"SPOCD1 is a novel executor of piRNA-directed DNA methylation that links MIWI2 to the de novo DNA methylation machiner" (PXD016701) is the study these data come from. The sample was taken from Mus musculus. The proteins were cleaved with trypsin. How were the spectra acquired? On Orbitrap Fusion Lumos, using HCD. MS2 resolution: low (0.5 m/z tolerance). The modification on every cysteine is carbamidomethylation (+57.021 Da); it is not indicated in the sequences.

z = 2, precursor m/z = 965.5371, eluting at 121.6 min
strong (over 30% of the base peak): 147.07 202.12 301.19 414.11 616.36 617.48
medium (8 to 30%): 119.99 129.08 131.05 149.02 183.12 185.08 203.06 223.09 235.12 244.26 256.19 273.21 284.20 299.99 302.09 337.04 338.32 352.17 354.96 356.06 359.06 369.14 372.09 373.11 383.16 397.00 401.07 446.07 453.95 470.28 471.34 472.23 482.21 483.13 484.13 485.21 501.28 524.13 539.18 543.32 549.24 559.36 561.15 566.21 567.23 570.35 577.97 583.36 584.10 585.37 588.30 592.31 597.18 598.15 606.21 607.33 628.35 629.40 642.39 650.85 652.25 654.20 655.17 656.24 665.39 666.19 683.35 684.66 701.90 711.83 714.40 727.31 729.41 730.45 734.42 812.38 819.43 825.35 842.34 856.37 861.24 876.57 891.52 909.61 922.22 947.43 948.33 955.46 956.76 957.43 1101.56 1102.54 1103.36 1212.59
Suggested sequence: SNVISTVQPGAFLGLGELK
Posterior probability: 99%
Chemical formula: C87H144N22O27
Theoretical neutral mass: 1929.0571 Da
Precursor mass error: +1.3 ppm
Share of listed intensity explained: 43%
Bonds covered: 13 of 18
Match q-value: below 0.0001
Precursor neutral mass: 1929.060 Da
Stretches of unproven order: T6-Q8, P9-G10, G16-L18
Ion assignments: 119.99 (imm. F), 129.08 (y1-H2O), 147.07 (y1), 185.08 (b2-NH3), 202.12 (b2), 273.21 (a3), 284.20 (b3-NH3), 301.19 (b3), 414.11 (b4), 446.07 (y4), 483.13 (b5-H2O), 484.13 (b5-NH3), 501.28 (b5), 559.36 (y5), 585.37 (b6-NH3), 616.36 (y6), 683.35 (b7-H2O), 729.41 (y7), 730.45 (y7 13C), 812.38 (b8-NH3), 876.57 (y8), 922.22 (y18++), 947.43 (y9), 956.76 (parent-H2O++), 1101.56 (y11), 1102.54 (y11 13C)